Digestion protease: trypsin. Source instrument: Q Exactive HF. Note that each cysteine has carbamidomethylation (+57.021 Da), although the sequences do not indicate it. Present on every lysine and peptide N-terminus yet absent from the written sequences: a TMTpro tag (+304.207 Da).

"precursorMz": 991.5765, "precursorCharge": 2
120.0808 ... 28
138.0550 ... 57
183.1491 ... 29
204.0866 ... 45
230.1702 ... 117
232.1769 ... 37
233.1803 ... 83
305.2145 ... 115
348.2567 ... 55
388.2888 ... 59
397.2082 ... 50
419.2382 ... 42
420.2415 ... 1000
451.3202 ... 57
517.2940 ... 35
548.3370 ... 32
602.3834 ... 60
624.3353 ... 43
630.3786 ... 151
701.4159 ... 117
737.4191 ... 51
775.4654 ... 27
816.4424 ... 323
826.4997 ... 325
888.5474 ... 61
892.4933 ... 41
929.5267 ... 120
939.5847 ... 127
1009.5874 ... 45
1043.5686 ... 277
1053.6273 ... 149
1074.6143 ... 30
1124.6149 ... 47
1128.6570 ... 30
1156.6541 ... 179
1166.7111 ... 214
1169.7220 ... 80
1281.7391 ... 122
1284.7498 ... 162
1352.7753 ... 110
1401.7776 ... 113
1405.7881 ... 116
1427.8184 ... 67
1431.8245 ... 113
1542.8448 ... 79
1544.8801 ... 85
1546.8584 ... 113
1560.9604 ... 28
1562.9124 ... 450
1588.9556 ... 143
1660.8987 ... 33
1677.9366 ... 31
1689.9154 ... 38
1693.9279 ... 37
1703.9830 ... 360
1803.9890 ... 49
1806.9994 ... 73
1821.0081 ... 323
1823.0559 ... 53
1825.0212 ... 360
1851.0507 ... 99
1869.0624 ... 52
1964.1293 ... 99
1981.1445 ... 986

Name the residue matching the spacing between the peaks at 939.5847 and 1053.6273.
A residue mass of 114.0429, that of asparagine (N), matches the observed gap of 114.0426.

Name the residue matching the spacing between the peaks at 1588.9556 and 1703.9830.
Between the peaks lies a gap of 115.0274, matching aspartate (D), for which the residue mass is 115.0269.

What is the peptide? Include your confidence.
DPLADLNIKDFL (99%)

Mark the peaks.
b1 = 420.2415, y11 = 1562.9124, b10 = 1703.9830, y4 = 826.4997, b5 = 816.4424, b7 = 1043.5686, y7 = 1166.7111, b8 = 1156.6541, b3 = 630.3786, y6 = 1053.6273, b9 = 1588.9556, y5 = 939.5847, y8 = 1281.7391, b6 = 929.5267, b4 = 701.4159, intact tag = 305.2145, y9 = 1352.7753, b11 = 1851.0507, a3 = 602.3834, a11 = 1823.0559, int PLAD = 397.2082, int PLADLN = 624.3353, b2 = 517.2940, int KD = 548.3370, a8 = 1128.6570, F immonium = 120.0808, a9 = 1560.9604, int NIKD = 775.4654

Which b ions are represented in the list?
b1, b2, b3, b4, b5, b6, b7, b8, b9, b10 and b11.